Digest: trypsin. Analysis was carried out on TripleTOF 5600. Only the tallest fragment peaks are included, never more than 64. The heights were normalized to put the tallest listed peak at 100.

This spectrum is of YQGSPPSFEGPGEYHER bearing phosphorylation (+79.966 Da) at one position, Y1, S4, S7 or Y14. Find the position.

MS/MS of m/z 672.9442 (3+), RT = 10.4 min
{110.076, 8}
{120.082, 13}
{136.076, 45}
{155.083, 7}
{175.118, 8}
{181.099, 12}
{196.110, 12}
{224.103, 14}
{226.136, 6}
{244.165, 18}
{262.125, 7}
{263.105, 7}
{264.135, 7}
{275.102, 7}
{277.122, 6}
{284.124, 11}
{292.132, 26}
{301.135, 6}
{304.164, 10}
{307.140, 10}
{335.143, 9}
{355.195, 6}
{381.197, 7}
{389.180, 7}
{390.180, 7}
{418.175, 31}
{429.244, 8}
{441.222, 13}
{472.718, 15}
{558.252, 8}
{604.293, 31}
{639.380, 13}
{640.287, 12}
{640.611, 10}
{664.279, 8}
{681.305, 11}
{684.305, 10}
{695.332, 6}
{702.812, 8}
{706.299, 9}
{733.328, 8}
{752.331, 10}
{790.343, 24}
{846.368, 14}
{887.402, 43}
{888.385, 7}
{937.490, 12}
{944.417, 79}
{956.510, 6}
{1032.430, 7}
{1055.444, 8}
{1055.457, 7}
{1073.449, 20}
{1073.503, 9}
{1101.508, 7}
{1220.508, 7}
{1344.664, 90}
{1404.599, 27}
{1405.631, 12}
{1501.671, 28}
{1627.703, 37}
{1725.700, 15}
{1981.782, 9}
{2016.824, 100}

A modification at S4 accounts for b2 at 292.132 and y15 at 1725.700, whereas one at Y1 does not. Ion(s) y12++ at 702.812, y12 at 1404.599 and y13 at 1501.671: match for S4, no match for S7. Take y4 at 604.293, y7 at 887.402 and y8 at 944.417: this evidence fits S4 and not Y14. The site turns out to be S4: YQGS[Phospho]PPSFEGPGEYHER.

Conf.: 0.99
Identified fragments: 175.12 is y1, 304.16 is y2, 441.22 is y3, 604.29 is y4, 733.33 is y5, 790.34 is y6, 887.40 is y7, 944.42 is y8, 472.72 is y8++, 1073.45 is y9, 1404.60 is y12, 702.81 is y12++, 1501.67 is y13, 1725.70 is y15, 292.13 is b2, 1055.46 is y9-H2O, 1627.70 is y15-H3PO4, 275.10 is b2-NH3, 418.18 is b4-H3PO4, 846.37 is b8-H3PO4, 1032.43 is b10-H3PO4, 264.14 is a2, 640.29 is p-H3PO4+++, 2016.82 is p, 155.08 is internal-GP, 284.12 is internal-EGP, 120.08 is F immonium, 136.08 is Y immonium